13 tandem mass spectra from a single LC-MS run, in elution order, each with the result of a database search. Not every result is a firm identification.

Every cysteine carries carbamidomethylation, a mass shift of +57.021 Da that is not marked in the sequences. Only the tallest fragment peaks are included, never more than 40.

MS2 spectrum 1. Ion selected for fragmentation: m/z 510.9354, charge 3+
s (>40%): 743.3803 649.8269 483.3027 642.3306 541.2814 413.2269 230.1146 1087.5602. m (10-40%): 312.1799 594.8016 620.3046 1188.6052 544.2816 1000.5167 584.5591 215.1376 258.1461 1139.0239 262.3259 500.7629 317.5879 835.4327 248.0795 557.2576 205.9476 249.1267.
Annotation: y2 312.1799 | y3 413.2269 | y4 541.2814 | y5 642.3306 | y6 743.3803 | y8 1000.5167 | y8++ 500.7629 | y9 1087.5602 | y9++ 544.2816 | y10 1188.6052 | y10++ 594.8016 | b2 215.1376 | y11-H2O++ 649.8269 | internal-TQ 230.1146 | internal-GK(lac) 258.1461
What it could be:
  LTQTSGK(lac)TTQTHR (favoured, 75%)

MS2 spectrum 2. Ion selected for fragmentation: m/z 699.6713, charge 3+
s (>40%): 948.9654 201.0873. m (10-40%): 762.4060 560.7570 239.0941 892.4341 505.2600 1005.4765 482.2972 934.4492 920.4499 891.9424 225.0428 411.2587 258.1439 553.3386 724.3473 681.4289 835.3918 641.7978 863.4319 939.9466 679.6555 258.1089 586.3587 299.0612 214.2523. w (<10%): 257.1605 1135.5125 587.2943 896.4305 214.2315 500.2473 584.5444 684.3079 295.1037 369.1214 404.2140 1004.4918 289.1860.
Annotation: y3 404.2140 | y4 505.2600 | y6 762.4060 | y8 934.4492 | y9 1005.4765 | y11++ 587.2943 | y18++ 863.4319 | y19++ 891.9424 | y20++ 920.4499 | y21++ 948.9654 | b2 201.0873 | b3 258.1089 | y2-H2O 257.1605 | y2-NH3 258.1439 | y21-H2O++ 939.9466 | y22-H2O++ 1004.4918 | b11-H2O 835.3918
What it could be:
  AEGGGGGGRPGAPAAGDGK(lac)TEQK (uncertain, 40%)

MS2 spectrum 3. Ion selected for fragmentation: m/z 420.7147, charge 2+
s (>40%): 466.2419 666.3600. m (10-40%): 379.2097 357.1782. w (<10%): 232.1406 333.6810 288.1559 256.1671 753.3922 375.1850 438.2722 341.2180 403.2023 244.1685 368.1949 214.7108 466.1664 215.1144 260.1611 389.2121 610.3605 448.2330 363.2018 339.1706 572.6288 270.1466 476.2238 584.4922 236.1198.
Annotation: y2 232.1406 | y3 379.2097 | y4 466.2419 | y5 666.3600 | y5++ 333.6810 | y6 753.3922 | b3 375.1850 | y2-NH3 215.1144 | y4-H2O 448.2330 | y6-H2O++ 368.1949 | b3-H2O 357.1782 | internal-SK(lac)-CO 260.1611 | internal-SK(lac)-H2O 270.1466 | internal-SK(lac) 288.1559
What it could be:
  SSK(lac)SFGR (probable, 90%)
Molecular formula: C35H57N11O13; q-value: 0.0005

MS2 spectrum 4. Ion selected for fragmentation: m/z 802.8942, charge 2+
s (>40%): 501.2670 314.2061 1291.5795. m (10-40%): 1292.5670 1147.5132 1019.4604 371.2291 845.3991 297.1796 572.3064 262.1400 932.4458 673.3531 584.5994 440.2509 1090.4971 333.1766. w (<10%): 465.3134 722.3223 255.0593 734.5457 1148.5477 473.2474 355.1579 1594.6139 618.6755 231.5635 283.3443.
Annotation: y2 262.1400 | y3 333.1766 | y5 501.2670 | y6 572.3064 | y9 845.3991 | y11 1019.4604 | y12 1090.4971 | y13 1147.5132 | y15 1291.5795 | b2 314.2061 | b3 371.2291 | b7 673.3531 | b10 932.4458 | b2-NH3 297.1796 | b4-H2O 440.2509
What it could be:
  LK(lac)GSGASSGDTAPAADK (probable, 90%)
Molecular formula: C65H109N19O28; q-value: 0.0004

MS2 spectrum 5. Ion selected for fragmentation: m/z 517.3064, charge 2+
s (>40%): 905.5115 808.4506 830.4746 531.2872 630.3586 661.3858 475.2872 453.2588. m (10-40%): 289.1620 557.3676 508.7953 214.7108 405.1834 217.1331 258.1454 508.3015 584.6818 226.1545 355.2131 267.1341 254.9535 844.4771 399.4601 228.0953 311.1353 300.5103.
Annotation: y5 661.3858 | y6 808.4506 | y7 905.5115 | y7++ 453.2588 | b2 226.1545 | b5 630.3586 | b6 830.4746 | y4-H2O++ 258.1454 | b3-H2O 355.2131 | p-H2O++ 508.3015 | p-NH3++ 508.7953
What it could be:
  KPFKEK(lac)GK (favoured, 80%)
  KPFKEKGK(lac) (outside chance, 10%)
Same sequence; the site is what is uncertain.

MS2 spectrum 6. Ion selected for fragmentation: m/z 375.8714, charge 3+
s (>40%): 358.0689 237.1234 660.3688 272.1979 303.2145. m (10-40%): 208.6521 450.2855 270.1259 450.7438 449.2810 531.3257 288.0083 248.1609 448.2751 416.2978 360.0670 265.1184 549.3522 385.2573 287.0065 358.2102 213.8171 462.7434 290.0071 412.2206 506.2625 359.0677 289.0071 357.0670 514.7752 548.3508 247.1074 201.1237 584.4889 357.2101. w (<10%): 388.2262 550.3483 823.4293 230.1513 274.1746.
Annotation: y2 303.2145 | y3 416.2978 | y3++ 208.6521 | y4 531.3257 | y5 660.3688 | y6 823.4293 | y6++ 412.2206 | y7++ 462.7434 | a2 274.1746
What it could be:
  K(lac)TYEDLKR with an M+1 precursor (probable, 90%)
Molecular formula: C49H81N13O17; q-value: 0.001

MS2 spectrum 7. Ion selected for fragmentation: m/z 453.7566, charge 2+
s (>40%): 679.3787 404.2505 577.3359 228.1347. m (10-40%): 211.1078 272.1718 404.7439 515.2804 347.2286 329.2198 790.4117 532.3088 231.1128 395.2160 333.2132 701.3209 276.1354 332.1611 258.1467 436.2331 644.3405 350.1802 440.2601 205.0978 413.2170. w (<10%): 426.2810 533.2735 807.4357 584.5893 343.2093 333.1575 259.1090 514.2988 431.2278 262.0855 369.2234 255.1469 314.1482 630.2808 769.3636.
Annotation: y2 347.2286 | y3 404.2505 | y4 532.3088 | y5 679.3787 | y6 807.4357 | b2 228.1347 | y2-H2O 329.2198 | y4-H2O 514.2988 | y4-NH3 515.2804 | y4-NH3++ 258.1467 | y6-NH3 790.4117 | b2-NH3 211.1078 | internal-QF 276.1354 | internal-FQG 333.1575 | internal-FQGK(lac) 533.2735
What it could be:
  VQFQGK(lac)K (favoured, 80%)
  VQFQGKK(lac) (outside chance, 10%)
Same sequence; the site is what is uncertain.

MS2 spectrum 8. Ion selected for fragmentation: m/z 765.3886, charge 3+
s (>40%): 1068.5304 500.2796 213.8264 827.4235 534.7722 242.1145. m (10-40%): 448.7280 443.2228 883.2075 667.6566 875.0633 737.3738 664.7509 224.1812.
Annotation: y5 500.2796 | y8 827.4235 | y11 1068.5304 | y11++ 534.7722 | b3 443.2228 | y9-H2O++ 448.7280 | internal-PGS 242.1145
What it could be:
  K(lac)NQKPSQVN(deam)GAPGSPTEPAGQK with an M+1 precursor (outside chance, 35%)

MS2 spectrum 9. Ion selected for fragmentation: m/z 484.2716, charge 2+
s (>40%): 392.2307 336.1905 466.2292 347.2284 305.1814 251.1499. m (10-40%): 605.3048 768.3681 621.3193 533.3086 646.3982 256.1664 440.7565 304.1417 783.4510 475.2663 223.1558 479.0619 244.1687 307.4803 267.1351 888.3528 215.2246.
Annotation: y2 347.2284 | y3 533.3086 | y4 646.3982 | y5 783.4510 | y5++ 392.2307 | y6++ 440.7565 | b5 621.3193 | b3-H2O 304.1417 | p-H2O++ 475.2663 | internal-HL-CO 223.1558 | internal-HL 251.1499
What it could be:
  SPHLWK(lac)K (probable, 85%)
  SPHLWKK(lac) (outside chance, 5%)
Same sequence; the site is what is uncertain.
Molecular formula: C46H70N12O11; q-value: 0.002

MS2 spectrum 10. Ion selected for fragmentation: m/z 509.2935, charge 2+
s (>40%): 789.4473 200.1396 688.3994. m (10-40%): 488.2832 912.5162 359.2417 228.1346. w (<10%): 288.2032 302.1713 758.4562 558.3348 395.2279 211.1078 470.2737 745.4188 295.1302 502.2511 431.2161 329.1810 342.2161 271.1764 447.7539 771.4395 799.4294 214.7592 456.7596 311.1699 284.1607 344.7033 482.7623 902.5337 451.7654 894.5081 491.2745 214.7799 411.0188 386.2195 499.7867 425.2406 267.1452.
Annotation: y2 288.2032 | y3 359.2417 | y4 488.2832 | y5 688.3994 | y5++ 344.7033 | y6 789.4473 | y6++ 395.2279 | y7 902.5337 | y7++ 451.7654 | b2 228.1346 | b3 329.1810 | y2-NH3 271.1764 | y3-NH3 342.2161 | y4-H2O 470.2737 | y6-H2O 771.4395 | y6-H2O++ 386.2195 | b2-NH3 211.1078 | b3-H2O 311.1699 | a2 200.1396 | p-H2O++ 499.7867 | internal-TK(lac)-H2O 284.1607 | internal-TK(lac) 302.1713 | internal-TK(lac)E 431.2161 | internal-TK(lac)EA 502.2511
What it could be:
  NLTK(lac)EAIR with an M+1 precursor (probable, 90%)
Molecular formula: C43H77N13O15; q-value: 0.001

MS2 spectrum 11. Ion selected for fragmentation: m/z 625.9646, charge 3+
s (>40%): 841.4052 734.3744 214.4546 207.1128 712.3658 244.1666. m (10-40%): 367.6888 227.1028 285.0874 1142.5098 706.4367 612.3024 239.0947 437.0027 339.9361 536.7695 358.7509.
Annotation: y2 244.1666 | y6 734.3744 | y6++ 367.6888 | b5 712.3658 | b6 841.4052 | b8 1142.5098 | internal-PE 227.1028
What it could be:
  RPK(lac)EEEWDPEYTPK (uncertain, 40%)

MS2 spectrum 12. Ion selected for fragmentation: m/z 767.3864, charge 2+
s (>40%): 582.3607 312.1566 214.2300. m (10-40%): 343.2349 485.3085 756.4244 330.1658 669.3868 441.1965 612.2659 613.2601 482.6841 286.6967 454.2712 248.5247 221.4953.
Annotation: y4 485.3085 | y5 582.3607 | y6 669.3868 | y7 756.4244 | b2 330.1658 | b2-H2O 312.1566 | b3-H2O 441.1965 | b5-H2O 612.2659
What it could be:
  EK(lac)ENGFSSPPQIK with an M+1 precursor (uncertain, 40%)

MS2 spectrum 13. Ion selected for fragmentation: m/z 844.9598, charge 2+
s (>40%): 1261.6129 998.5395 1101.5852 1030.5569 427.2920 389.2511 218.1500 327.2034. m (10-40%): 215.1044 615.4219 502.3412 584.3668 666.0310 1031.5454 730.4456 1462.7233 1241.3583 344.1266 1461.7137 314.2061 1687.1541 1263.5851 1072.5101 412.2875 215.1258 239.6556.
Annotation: y3 389.2511 | y4 502.3412 | y5 615.4219 | y6 730.4456 | y9 1030.5569 | y10 1101.5852 | y11 1261.6129 | y12 1461.7137 | b3 427.2920 | internal-LK(lac) 314.2061 | y12 iso1 1462.7233
What it could be:
  ILK(lac)CAGNEDIITLR with an M+1 precursor (probable, 90%)
Molecular formula: C72H126N20O24S; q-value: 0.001

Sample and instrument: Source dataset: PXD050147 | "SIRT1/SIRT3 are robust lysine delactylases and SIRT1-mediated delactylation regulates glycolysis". The origin of the sample is Homo sapiens. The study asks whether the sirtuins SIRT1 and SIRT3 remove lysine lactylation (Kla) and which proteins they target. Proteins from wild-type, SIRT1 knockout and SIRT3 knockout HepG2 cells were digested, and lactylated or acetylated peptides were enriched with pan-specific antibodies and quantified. HepG2 cell lysates were digested in solution with trypsin. Peptides were enriched with pan anti-Kla or pan anti-Kac antibody beads in NETN buffer, eluted with 0.1% TFA, and analysed label-free on a Q Exactive HF. Cleaved with trypsin. Instrument: Q Exactive HF; fragmentation: HCD.